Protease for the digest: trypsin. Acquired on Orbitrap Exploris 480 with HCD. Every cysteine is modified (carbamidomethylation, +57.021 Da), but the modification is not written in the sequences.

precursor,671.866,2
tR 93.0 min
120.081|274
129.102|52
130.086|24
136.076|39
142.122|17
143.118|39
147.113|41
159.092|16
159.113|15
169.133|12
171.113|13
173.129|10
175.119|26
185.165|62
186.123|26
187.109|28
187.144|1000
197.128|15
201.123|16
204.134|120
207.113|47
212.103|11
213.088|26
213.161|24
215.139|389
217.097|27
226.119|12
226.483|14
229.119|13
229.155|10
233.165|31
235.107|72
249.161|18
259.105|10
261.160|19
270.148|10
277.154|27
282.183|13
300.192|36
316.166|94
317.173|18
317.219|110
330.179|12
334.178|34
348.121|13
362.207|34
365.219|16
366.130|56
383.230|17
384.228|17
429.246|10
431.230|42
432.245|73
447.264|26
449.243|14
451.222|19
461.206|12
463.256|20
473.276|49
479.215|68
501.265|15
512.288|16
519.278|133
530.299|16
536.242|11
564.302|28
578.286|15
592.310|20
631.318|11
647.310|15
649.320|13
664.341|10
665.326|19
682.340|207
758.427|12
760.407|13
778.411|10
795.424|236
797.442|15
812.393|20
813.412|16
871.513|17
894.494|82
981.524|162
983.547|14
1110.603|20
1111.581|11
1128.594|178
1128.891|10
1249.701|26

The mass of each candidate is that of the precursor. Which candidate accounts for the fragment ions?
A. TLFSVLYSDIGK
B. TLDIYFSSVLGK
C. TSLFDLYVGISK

A (TLFSVLYSDIGK). Match counts for b and y ions: 13 for A, 5 for B and 3 for C.

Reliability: confident
Ions assigned: 147.113 is y1; 204.134 is y2; 317.219 is y3; 432.245 is y4; 519.278 is y5; 682.340 is y6; 795.424 is y7; 894.494 is y8; 981.524 is y9; 1128.594 is y10; 215.139 is b2; 362.207 is b3; 449.243 is b4; 129.102 is y1-H2O; 130.086 is y1-NH3; 186.123 is y2-H2O; 187.109 is y2-NH3; 300.192 is y3-NH3; 501.265 is y5-H2O; 197.128 is b2-H2O; 431.230 is b4-H2O; 530.299 is b5-H2O; 187.144 is a2; 143.118 is int. IG-CO; 171.113 is int. IG; 185.165 is int. VL-CO; 201.123 is int. DI-CO; 207.113 is int. FS-CO; 213.161 is int. VL; 217.097 is int. FS-H2O; 229.119 is int. DI; 233.165 is int. LF-CO; 235.107 is int. FS; 249.161 is int. LY-CO; 261.160 is int. LF; 277.154 is int. LY; 316.166 is int. FSV-H2O; 334.178 is int. FSV; 348.121 is int. YSD-H2O; 366.130 is int. YSD; 463.256 is int. SVLY; 479.215 is int. LYSD; 120.081 is Imm-F; 136.076 is Imm-Y